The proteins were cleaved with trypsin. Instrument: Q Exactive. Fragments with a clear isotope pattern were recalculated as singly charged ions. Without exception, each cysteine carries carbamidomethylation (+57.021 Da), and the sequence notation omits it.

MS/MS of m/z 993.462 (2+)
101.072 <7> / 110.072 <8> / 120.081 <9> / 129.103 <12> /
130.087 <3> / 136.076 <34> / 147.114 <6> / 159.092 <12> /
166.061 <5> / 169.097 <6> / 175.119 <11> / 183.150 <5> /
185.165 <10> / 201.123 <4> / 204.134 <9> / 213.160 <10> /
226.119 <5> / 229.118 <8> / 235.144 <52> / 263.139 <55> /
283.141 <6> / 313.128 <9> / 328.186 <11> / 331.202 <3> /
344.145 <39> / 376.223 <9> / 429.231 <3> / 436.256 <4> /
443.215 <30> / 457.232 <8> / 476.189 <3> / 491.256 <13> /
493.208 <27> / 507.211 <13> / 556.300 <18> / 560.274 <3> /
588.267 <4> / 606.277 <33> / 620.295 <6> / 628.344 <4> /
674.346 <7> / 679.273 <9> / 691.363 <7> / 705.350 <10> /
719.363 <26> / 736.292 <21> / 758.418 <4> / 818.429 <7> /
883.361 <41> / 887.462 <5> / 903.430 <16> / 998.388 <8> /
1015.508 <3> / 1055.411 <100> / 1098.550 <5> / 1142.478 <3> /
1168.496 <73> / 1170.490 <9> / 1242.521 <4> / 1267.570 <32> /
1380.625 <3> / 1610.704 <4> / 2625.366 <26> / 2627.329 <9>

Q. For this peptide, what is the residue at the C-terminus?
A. Lysine, K.

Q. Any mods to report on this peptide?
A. No reportable modification.

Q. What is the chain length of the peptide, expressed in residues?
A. Peptide length = 18 residues.

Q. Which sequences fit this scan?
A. {"YVIDDLVIGDFGGECEGK": "secure, 99%"}

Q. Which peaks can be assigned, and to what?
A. 147.114 = y1 | 204.134 = y2 | 493.208 = y4 | 679.273 = y6 | 736.292 = y7 | 883.361 = y8 | 998.388 = y9 | 1055.411 = y10 | 1168.496 = y11 | 1267.570 = y12 | 1610.704 = y15 | 263.139 = b2 | 376.223 = b3 | 491.256 = b4 | 606.277 = b5 | 719.363 = b6 | 818.429 = b7 | 129.103 = y1-H2O | 130.087 = y1-NH3 | 588.267 = b5-H2O | 235.144 = a2 | 691.363 = a6 | 185.165 = internal VI-CO | 201.123 = internal ID-CO | 213.160 = internal VI | 229.118 = internal ID | 328.186 = internal VID | 344.145 = internal IDD | 443.215 = internal VIDD | 457.232 = internal IDDL | 120.081 = Imm-F | 136.076 = Imm-Y

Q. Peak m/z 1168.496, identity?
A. The peak at m/z 1168.496 belongs to y11, i.e. the last 11 residues (IGDFGGECEGK), charge 1+.

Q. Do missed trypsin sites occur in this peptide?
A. No.

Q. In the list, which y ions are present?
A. y1, y2, y4, y6, y7, y8, y9, y10, y11, y12 and y15.

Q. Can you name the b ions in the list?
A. b2, b3, b4, b5, b6 and b7.